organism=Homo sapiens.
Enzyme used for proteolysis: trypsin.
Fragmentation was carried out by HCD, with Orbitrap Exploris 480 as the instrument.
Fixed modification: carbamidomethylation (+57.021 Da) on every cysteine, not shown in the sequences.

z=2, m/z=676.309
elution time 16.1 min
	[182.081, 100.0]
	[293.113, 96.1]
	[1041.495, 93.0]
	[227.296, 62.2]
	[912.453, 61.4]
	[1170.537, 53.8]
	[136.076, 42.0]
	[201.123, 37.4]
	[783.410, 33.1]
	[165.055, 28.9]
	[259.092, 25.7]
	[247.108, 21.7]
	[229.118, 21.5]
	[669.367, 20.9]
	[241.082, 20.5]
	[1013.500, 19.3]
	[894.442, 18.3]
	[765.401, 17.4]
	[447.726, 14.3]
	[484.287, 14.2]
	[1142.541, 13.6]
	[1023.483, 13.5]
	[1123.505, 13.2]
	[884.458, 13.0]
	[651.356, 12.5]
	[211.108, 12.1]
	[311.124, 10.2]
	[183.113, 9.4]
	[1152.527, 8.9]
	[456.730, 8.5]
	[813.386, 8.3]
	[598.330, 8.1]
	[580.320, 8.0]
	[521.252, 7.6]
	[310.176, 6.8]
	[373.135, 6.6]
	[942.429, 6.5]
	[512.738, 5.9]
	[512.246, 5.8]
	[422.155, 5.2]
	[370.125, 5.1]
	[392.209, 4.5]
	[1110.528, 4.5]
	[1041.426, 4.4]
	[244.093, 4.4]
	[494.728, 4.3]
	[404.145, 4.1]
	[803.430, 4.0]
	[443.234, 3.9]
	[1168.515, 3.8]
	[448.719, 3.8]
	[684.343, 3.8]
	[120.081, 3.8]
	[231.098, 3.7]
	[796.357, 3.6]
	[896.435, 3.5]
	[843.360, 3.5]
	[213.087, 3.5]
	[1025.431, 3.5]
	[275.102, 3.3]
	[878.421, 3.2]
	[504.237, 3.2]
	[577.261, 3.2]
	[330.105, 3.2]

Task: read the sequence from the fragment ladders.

The precursor ion at m/z 676.309 carries charge 2+, so its neutral mass is 1350.603 Da.

y ladder, read from the C-terminal end, beginning with water plus a proton (19.018):
y1 182.081: +163.063 = Y
y2 311.124: +129.043 = E
y(n) 1123.505: +812.381 = a gap of unknown composition
Step from the final y ion to the whole peptide (MH+): 228.11 = a gap, perhaps D + L/I, or E + V, or M + P, or N + N

b ions read from the N-terminal end; the starting point is a proton (1.007):
b2 229.118: +228.111 = a gap, perhaps D + L/I, or E + V, or M + P
b4 484.287: +255.169 = a gap, perhaps R + V
b5 598.330: +114.043 = N
b6 669.367: +71.037 = A
b7 783.410: +114.043 = N
b8 912.453: +129.043 = E
b9 1041.495: +129.042 = E
b10 1170.537: +129.042 = E
Between the last b ion and the whole peptide (MH+ - H2O): 163.06 = Y

That gives <228.111><255.169>NANEEEY; these steps do not settle the rest.

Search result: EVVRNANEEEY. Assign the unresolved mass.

Gap 228.111 -> EV (228.111)
Gap 255.169 -> VR (255.170)
The peptide's calculated mass is 1350.605 Da.

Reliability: secure
Peak labels:
Imm-Y	136.076
y1	182.081
a2	201.123
b2-H2O	211.108
b2	229.118
internal EE-CO	231.098
internal EE-H2O	241.082
internal NE	244.093
internal EE	259.092
y2-H2O	293.113
b3-H2O	310.176
y2	311.124
internal NEE	373.135
b7(2+)	392.209
y3-H2O	422.155
b8-H2O(2+)	447.726
b8(2+)	456.730
b4	484.287
b9-H2O(2+)	512.246
b9-NH3(2+)	512.738
b9(2+)	521.252
b10-NH3(2+)	577.261
b5-H2O	580.320
b5	598.330
b6-H2O	651.356
b6	669.367
b7-H2O	765.401
b7	783.410
a8	884.458
b8-H2O	894.442
b8	912.453
a9	1013.500
b9-H2O	1023.483
b9	1041.495
y9	1123.505
a10	1142.541
b10-H2O	1152.527
b10	1170.537